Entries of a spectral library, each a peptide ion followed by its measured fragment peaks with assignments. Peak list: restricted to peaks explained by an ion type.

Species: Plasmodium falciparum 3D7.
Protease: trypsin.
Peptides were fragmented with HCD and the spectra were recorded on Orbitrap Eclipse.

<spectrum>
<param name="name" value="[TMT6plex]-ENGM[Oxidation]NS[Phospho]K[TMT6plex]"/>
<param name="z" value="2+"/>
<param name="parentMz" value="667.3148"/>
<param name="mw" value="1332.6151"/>
<mz>230.170 331.218 359.213 376.276 445.261 445.297 473.256 530.277 559.340 613.314 618.326 635.315 727.357 860.377</mz>
<intensity>100 19 32 32 21 14 17 13 20 11 65 23 14 5</intensity>
<ion>"cleaved tag" "a1" "b1" "y1" "a2" "y2-H3PO4" "b2" "b3" "y3-H3PO4" "b4-CH4SO" "precursor-H3PO4²⁺" "precursor-CH4SO²⁺" "b5-CH4SO" "b6-H3PO4"</ion>
</spectrum>
Confidence: 0.99

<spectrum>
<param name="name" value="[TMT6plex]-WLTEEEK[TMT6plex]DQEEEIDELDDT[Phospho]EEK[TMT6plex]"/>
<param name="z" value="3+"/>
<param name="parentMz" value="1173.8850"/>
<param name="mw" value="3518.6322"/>
<mz>230.170 376.276 388.254 416.249 487.307 501.338 505.318 529.333 616.349 630.380 634.360 717.398 731.429 745.401 745.901 759.423 832.424 888.465 938.471 947.450 948.452 1017.507 1060.534 1061.534 1189.573</mz>
<intensity>100 24 9 19 3 2 8 7 3 3 6 7 2 5 8 5 8 3 2 2 2 2 2 2 3</intensity>
<ion>"cleaved tag" "y1" "a1" "b1" "y2-H2O" "a2" "y2" "b2" "y3-H2O" "b3" "y3" "y4-H3PO4" "a4" "b8²⁺" "b8²⁺ iso1" "b4" "y5-H3PO4" "b5" "b11²⁺" "y6-H3PO4" "y6-H3PO4 iso1" "b6" "y7-H3PO4" "y7-H3PO4 iso1" "y8-H3PO4"</ion>
</spectrum>
Confidence: 0.99